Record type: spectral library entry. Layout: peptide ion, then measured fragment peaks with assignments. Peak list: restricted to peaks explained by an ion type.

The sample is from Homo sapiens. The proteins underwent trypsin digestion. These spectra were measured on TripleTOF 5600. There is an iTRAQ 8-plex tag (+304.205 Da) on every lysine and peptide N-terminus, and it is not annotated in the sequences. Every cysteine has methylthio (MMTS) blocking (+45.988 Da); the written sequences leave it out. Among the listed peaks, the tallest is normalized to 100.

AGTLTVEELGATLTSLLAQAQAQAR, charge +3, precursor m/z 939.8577
- [843.438,100] [y8+]
- [644.340,98] [y6+]
- [847.507,88] [b6+]
- [445.256,84] [y4+]
- [772.395,72] [y7+]
- [976.554,68] [b7+]
- [1069.612,63] [y10+]
- [956.510,59] [y9+]
- [1105.608,55] [b8+]
- [376.243,49] [b1+]
- [829.503,41] [b6-H2O+]
- [259.091,37] [int(EE)]
- [573.311,35] [y5+]
- [1156.615,27] [y11+]
- [647.400,25] [b4+]
- [977.528,20] [y19-NH3++]
- [200.100,18] [int(AQ)]
- [316.187,18] [int(TLT)]
- [428.224,18] [y4-NH3+]
- [534.316,18] [b3+]
- [1257.702,18] [y12+]
- [1275.711,12] [b10+]
Certainty: almost certain

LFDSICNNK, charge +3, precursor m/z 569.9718
- [418.295,100] [b1+]
- [565.362,61] [b2+]
- [680.386,58] [b3+]
- [767.423,52] [b4+]
- [451.317,44] [y1+]
- [749.407,41] [b4-H2O+]
- [305.211,31] [cleaved tag]
- [679.395,25] [y3+]
- [390.306,19] [a1+]
- [880.511,14] [b5+]
- [811.365,13] [y4-NH3+]
- [852.512,12] [a5+]
- [862.511,10] [b5-H2O+]
- [662.369,10] [b3-H2O+]
- [548.324,6] [y2-NH3+]
- [1029.507,3] [b6+]
Certainty: almost certain

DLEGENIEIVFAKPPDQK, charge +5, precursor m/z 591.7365
- [420.239,100] [b1+]
- [888.513,65] [y5+]
- [533.321,48] [b2+]
- [962.471,35] [b6+]
- [451.315,29] [y1+]
- [662.364,26] [b3+]
- [305.212,25] [cleaved tag]
- [651.409,15] [int(FAK)]
- [719.388,15] [b4+]
- [791.459,15] [y4+]
- [562.352,13] [y2-NH3+]
- [310.138,12] [int(PPD)]
- [848.416,12] [b5+]
- [102.055,12] [E immonium]
- [579.386,11] [y2+]
- [694.405,10] [y3+]
- [1204.603,10] [b8+]
- [505.331,9] [a2+]
- [396.234,7] [y4++]
- [301.114,7] [int(GEN)]
- [357.180,7] [int(ENI)]
- [769.966,6] [y8++]
- [634.370,5] [a3+]
- [1320.801,4] [y6+]
- [341.143,4] [int(PDQ)]
- [1075.563,4] [b7+]
Certainty: almost certain

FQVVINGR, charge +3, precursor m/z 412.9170
- [558.339,100] [y5+]
- [452.275,86] [b1+]
- [459.271,79] [y4+]
- [580.335,79] [b2+]
- [346.185,67] [y3+]
- [424.288,64] [a1+]
- [657.417,53] [y6+]
- [232.141,36] [y2+]
- [679.400,14] [b3+]
- [785.455,14] [y7+]
Certainty: almost certain